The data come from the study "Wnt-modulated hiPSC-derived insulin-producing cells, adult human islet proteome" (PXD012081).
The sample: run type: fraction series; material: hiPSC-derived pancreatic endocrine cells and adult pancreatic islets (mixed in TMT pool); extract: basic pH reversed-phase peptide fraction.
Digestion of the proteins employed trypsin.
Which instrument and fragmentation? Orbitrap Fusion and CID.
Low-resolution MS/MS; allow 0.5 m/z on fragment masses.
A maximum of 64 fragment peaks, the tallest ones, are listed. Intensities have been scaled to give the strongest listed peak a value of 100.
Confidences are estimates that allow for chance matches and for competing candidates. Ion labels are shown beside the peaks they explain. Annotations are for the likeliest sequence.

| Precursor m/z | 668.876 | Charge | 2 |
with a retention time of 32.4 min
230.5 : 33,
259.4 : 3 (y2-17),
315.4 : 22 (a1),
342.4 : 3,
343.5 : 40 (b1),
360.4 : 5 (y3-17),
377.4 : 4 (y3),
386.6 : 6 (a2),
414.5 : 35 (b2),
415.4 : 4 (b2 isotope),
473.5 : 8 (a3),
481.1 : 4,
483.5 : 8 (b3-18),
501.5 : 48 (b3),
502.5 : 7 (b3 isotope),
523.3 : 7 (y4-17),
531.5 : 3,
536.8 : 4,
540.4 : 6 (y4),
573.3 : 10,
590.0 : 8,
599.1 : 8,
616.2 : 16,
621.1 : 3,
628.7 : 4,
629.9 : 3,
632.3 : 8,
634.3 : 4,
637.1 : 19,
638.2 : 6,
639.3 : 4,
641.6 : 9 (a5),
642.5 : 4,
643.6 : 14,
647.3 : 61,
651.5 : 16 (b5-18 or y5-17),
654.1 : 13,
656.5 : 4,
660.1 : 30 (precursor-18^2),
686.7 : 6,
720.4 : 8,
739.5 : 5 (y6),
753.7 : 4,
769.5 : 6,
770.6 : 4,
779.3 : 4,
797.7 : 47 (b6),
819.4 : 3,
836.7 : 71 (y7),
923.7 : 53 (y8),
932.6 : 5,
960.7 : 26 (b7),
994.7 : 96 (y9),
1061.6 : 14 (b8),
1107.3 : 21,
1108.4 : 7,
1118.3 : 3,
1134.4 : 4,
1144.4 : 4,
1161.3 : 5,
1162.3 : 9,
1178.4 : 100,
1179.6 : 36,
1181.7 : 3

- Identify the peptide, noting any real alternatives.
  (+229.16)-LASPAQYTTR
Estimated confidence: almost certain, 99%

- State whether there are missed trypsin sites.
  None present.

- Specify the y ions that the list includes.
  y3, y4, y6, y7, y8 and y9.